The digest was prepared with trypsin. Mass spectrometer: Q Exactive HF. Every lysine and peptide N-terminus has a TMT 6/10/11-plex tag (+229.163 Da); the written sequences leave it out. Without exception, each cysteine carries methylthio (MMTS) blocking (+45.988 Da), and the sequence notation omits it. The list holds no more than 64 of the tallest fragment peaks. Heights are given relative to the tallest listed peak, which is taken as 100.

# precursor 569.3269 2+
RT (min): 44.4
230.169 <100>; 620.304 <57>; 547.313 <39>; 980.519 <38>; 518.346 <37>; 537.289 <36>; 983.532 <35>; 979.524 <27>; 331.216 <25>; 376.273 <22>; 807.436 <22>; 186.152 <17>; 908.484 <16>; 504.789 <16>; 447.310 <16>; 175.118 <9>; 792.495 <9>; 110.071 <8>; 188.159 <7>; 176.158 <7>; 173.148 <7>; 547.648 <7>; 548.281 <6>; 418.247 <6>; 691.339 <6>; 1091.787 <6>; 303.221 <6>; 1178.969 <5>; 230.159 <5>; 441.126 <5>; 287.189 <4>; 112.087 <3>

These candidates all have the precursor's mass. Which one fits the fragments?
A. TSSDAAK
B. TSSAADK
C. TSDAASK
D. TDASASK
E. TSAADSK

Chosen: A (TSSDAAK). How many b and y ions match? 8 for A, 4 for B, 4 for C, 3 for D and 4 for E.

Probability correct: 99%
Ion assignments: 230.169 (whole tag), 303.221 (a1), 331.216 (b1), 376.273 (y1), 418.247 (b2), 447.310 (y2), 518.346 (y3), 620.304 (b4), 691.339 (b5), 807.436 (y6)